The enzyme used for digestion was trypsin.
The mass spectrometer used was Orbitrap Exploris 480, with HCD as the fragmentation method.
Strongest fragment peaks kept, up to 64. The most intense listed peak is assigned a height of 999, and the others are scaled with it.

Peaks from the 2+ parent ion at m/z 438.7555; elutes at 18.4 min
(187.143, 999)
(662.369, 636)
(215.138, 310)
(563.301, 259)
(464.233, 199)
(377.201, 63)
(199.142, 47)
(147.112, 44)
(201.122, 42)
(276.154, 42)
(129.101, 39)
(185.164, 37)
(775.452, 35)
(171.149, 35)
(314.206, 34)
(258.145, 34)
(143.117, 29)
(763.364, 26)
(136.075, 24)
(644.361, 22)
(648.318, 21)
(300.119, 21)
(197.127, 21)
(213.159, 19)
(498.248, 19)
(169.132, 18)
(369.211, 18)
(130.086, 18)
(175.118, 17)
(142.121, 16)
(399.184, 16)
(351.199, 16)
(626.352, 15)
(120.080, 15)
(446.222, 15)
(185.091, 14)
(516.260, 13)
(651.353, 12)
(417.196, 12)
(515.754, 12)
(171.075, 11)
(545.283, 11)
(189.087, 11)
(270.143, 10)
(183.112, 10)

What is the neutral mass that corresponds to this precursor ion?
875.496 Da; that is (m/z − 1.00728) times 2.

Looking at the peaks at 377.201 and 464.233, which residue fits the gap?
The match is serine (S): gap 87.032, residue mass 87.032.

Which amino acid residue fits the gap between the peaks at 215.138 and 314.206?
Peak-to-peak difference 99.068; matches valine (V), residue mass 99.068.

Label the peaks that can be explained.
y1-H2O: 129.101
y1-NH3: 130.086
y1: 147.112
internal ST-H2O: 171.075
internal VV-CO: 171.149
internal LV-CO: 185.164
a2: 187.143
internal ST: 189.087
b2-H2O: 197.127
internal VV: 199.142
internal LV: 213.159
b2: 215.138
y2-H2O: 258.145
y2: 276.154
b3: 314.206
y3: 377.201
internal VSTE: 417.196
y4-H2O: 446.222
y4: 464.233
y5: 563.301
y6-H2O: 644.361
y6: 662.369
y7: 775.452

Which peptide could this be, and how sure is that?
{"TLVVSTEK": 0.99}

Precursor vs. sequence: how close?
m/z calculated: 438.7555. Resulting error: +0.1 ppm.

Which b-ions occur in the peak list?
b2 and b3.